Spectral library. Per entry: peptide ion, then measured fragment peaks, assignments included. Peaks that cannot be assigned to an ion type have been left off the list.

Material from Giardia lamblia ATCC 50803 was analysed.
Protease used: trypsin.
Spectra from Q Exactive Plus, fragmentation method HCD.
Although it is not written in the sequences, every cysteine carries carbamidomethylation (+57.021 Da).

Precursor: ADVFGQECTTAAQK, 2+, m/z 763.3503
120.081	56	Imm-F
129.102	42	y1-H2O
130.086	13	y1-NH3
133.043	16	Imm-C(cam)
147.113	39	y1
159.076	14	a2
187.071	17	b2
258.145	30	a3
275.172	15	y2
286.139	94	b3
346.208	30	y3
417.248	22	y4
518.293	16	y5
619.345	18	y6
620.787	28	y11²⁺
779.374	38	y7
908.415	43	y8
1036.473	16	y9
1093.493	100	y10
1240.568	37	y11
Estimated probability: 99%

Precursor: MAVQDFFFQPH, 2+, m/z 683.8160
101.071	14	Imm-Q
104.053	18	Imm-M
120.081	27	Imm-F
156.077	26	y1
175.090	35	a2
203.085	84	b2
228.134	19	int. VQ
235.119	32	y2-H2O
244.093	26	int. QD
253.129	100	y2
295.144	8	int. FF
302.153	18	b3
343.161	11	int. VQD
363.177	8	y3-H2O
364.160	14	y3-NH3
381.188	10	y3
391.161	11	int. QDF
410.171	9	int. DFF
524.238	8	y8-H2O²⁺
528.258	12	y4
675.326	12	y5
822.392	9	y6
937.419	15	y7
1048.458	10	y8-NH3
Estimated probability: 99%

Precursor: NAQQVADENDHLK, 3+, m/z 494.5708
110.072	64	Imm-H
129.102	100	y1-H2O
130.086	26	y1-NH3
147.113	53	y1
158.092	48	a2
186.087	29	b2
397.255	16	y3
755.371	19	y6
870.392	27	y7
941.434	33	y8
Estimated probability: 99%